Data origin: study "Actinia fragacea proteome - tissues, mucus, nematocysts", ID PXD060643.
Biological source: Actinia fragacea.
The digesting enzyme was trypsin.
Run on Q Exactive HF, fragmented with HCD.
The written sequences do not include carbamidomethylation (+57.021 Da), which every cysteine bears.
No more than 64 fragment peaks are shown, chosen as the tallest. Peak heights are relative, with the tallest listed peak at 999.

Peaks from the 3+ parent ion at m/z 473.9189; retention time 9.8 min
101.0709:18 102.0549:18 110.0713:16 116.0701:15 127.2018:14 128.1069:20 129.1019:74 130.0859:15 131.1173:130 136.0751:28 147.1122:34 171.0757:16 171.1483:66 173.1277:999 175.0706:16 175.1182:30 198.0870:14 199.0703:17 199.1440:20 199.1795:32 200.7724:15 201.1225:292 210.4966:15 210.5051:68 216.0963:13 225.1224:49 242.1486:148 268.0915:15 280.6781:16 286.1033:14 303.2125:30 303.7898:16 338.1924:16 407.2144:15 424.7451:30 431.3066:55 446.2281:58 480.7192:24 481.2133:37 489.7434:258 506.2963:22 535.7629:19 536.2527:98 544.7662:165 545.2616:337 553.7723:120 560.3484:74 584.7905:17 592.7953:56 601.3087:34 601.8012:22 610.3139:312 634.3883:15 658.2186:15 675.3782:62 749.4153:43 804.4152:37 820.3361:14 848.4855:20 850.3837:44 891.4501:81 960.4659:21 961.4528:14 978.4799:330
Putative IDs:
* SLLQSSEDEKRK 99%
Monoisotopic mass: 1418.7365 Da | Cleavages seen: 10 of 11 | Protein: Major antigen-like (LOC116302485, A0A6P8ILG1) | Location: 773-784 | Order not shown by the fragments: S1-L2
Explained peaks: 101.0709 [immonium Q] | 102.0549 [immonium E] | 129.1019 [y1-H2O] | 130.0859 [y1-NH3] | 147.1122 [y1] | 173.1277 [a2] | 175.0706 [SS internal] | 198.0870 [QS-H2O internal] | 201.1225 [b2] | 216.0963 [QS internal] | 242.1486 [LQ internal] | 280.6781 [y4++] | 303.2125 [y2] | 338.1924 [y5++] | 407.2144 [y10+++] | 431.3066 [y3] | 446.2281 [y7++] | 489.7434 [y8++] | 544.7662 [y9-H2O++] | 545.2616 [y9-NH3++] | 553.7723 [y9++] | 560.3484 [y4] | 601.3087 [y10-H2O++] | 601.8012 [y10-NH3++] | 610.3139 [y10++] | 675.3782 [y5] | 804.4152 [y6] | 891.4501 [y7] | 960.4659 [y8-H2O] | 961.4528 [y8-NH3] | 978.4799 [y8]